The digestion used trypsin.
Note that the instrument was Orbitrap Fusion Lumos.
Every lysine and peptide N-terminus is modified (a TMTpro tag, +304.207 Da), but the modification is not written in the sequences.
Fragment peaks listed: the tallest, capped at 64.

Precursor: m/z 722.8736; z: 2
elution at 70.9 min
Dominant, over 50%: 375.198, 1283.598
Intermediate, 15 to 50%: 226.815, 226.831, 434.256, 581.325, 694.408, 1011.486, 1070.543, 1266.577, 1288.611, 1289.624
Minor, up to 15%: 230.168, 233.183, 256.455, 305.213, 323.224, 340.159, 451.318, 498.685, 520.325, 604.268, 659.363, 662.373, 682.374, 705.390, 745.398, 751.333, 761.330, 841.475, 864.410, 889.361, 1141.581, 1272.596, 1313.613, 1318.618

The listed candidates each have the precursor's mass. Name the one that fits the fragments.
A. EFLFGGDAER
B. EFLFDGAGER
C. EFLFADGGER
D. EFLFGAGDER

Option A.

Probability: 0.99
Fragment annotation:
y3: 375.198
b3: 694.408
y9: 1011.486
b1: 434.256
b7: 1070.543
b2: 581.325
cleaved tag: 305.213
y7: 751.333
y8: 864.410
b8: 1141.581
b4: 841.475
y6: 604.268